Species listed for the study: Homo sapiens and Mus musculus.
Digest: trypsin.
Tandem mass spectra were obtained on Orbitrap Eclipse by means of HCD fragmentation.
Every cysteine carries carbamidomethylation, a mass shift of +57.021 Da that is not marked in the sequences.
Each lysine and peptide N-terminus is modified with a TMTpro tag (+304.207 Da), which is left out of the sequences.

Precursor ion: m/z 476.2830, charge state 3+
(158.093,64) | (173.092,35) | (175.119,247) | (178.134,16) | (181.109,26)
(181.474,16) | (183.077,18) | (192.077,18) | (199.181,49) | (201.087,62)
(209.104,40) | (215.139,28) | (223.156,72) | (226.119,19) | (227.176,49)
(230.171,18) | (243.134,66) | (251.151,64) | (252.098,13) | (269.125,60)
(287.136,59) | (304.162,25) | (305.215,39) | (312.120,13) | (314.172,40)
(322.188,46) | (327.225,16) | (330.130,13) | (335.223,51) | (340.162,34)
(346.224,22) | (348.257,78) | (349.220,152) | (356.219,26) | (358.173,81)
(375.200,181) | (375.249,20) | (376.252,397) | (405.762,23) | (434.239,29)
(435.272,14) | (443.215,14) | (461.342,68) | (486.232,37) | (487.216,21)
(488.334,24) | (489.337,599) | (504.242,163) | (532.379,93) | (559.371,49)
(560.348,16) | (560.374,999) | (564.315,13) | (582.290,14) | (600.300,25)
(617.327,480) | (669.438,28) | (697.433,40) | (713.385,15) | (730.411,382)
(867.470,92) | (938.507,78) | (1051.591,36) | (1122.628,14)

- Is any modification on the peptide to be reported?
  None to report.

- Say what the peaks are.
  175.119 is y_1 +R | 304.162 is y_2 +E | 375.200 is y_3 +A | 504.242 is y_4 +E | 617.327 is y_5 +L | 730.411 is y_6 +L | 867.470 is y_7 +H | 434.239 is y_7++ | 938.507 is y_8 +A | 1051.591 is y_9 +L | 376.252 is b_1 +A | 489.337 is b_2 +L | 560.374 is b_3 +A | 697.433 is b_4 +H | 349.220 is b_4++ | 405.762 is b_5++ +L | 158.093 is y_1-NH3 | 287.136 is y_2-NH3 | 358.173 is y_3-NH3 | 486.232 is y_4-H2O | 487.216 is y_4-NH3 | 600.300 is y_5-NH3 | 713.385 is y_6-NH3 | 348.257 is a_1 | 461.342 is a_2 | 532.379 is a_3 | 669.438 is a_4 | 173.092 is EA-CO internal | 181.109 is AH-CO internal | 183.077 is EA-H2O internal | 199.181 is LL-CO internal | 201.087 is EA internal | 209.104 is AH internal | 215.139 is LE-CO internal | 223.156 is HL-CO internal | 227.176 is LL internal | 243.134 is LE internal | 251.151 is HL internal | 312.120 is EAE-H2O internal | 314.172 is LEA internal | 322.188 is LAH internal | 330.130 is EAE internal | 356.219 is LLE internal | 435.272 is LAHL internal | 443.215 is LEAE internal | 305.215 is cleaved tag

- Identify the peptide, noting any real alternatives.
  ALAHLLEAER
Assignment confidence: very strong

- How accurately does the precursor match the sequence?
  Calculated m/z: 476.2828; error: +0.5 ppm.

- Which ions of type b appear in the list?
  b1, b2, b3, b4 and b5.

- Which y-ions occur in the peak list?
  y1, y2, y3, y4, y5, y6, y7, y8 and y9.